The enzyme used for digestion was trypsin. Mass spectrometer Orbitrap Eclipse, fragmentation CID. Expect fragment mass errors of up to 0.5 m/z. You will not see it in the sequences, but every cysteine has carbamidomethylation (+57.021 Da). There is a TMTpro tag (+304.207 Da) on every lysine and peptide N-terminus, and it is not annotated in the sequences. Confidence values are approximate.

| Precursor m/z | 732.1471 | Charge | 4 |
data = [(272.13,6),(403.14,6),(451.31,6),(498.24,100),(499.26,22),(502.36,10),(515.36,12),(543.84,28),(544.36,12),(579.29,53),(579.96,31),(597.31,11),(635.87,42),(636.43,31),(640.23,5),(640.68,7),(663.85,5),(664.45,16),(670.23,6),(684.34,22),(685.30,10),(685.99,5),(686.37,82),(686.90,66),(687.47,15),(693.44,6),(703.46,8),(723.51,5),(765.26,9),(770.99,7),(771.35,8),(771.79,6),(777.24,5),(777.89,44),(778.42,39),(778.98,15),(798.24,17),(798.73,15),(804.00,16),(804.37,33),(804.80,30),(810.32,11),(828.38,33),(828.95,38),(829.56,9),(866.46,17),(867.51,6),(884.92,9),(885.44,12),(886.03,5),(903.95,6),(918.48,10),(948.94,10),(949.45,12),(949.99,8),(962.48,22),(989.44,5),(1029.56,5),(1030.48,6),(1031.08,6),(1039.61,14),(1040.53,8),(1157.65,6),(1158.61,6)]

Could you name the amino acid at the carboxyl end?
It is arginine (R).

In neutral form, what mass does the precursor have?
2924.559 Da. Working: subtract the proton mass 1.00728 from the m/z, then multiply by 4.

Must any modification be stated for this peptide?
No, none.

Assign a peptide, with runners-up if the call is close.
IVADYYGALTPINQLASFSVPEPR
Probability correct: 0.99

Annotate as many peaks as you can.
y2	272.13
y4	498.24
y5	597.31
y6	684.34
y8	918.48
y9	989.44
y14 2+	777.89
y15 2+	828.38
y16 2+	885.44
y18 2+	949.45
y19 2+	1030.48
b4	703.46
b5	866.46
b6	1029.56
b6 2+	515.36
b8	1157.65
b9 2+	635.87
y12-H2O 2+	663.85
b8 2+ or y5-H2O	579.29
y4 isotope	499.26
y6 isotope	685.30
b5 isotope	867.51

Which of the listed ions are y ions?
y2, y4, y5, y6, y8, y9, y14, y15, y16, y18 and y19.

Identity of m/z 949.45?
m/z 949.45 is identified as y18 2+, representing the last 18 residues (GALTPINQLASFSVPEPR), charge 2+.

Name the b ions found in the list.
b4, b5, b6, b8 and b9.

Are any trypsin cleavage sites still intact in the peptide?
Missed sites: 0.